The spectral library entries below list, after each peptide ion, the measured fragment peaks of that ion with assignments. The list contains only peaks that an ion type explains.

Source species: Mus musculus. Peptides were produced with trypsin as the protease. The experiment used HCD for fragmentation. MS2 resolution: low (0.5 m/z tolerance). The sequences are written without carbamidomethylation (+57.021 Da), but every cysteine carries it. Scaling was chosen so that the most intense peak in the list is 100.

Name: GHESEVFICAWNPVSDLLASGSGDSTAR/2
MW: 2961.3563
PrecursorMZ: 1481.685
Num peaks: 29
195.1 26 b(2)
324.2 39 b(3)
411.1 17 b(4)
434.2 64 y(4)
435.2 11 y(4) isotope
522.1 27 b(5)-H2O
540.1 44 b(5)
611.2 18 a(6)
639.2 87 b(6)
640.3 19 b(6) isotope
693.2 13 y(7)
750.3 30 y(8)
751.4 17 y(8) isotope
758.3 21 a(7)
786.3 74 b(7)
787.2 36 b(7) isotope
837.4 82 y(9)
838.3 23 y(9) isotope
871.4 15 a(8)
899.4 100 b(8)
900.4 35 b(8) isotope
908.5 77 y(10)
909.3 13 y(10) isotope
1430.7 13 b(12)
1431.7 13 b(12) isotope
1532.7 30 y(16)
1533.7 31 y(16) isotope
1646.7 21 y(17)
1647.7 22 y(17) isotope
Confidence in the match: 99%

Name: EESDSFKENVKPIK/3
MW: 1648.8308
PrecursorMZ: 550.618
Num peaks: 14
129.1 20 y(1)-H2O
147.1 11 y(1)
231.1 8 a(2) or b(4)^2
241.1 13 b(2)-H2O
357.2 15 y(3)
464.8 23 y(12)^3
478.3 10 y(8)^2
485.3 8 y(4)
544.9 100 parent-H2O^3
595.4 27 y(10)^2
653.1 21 y(11)^2
696.6 53 y(12)^2
761.2 9 y(13)^2
827.5 6 y(7)
Confidence in the match: 99%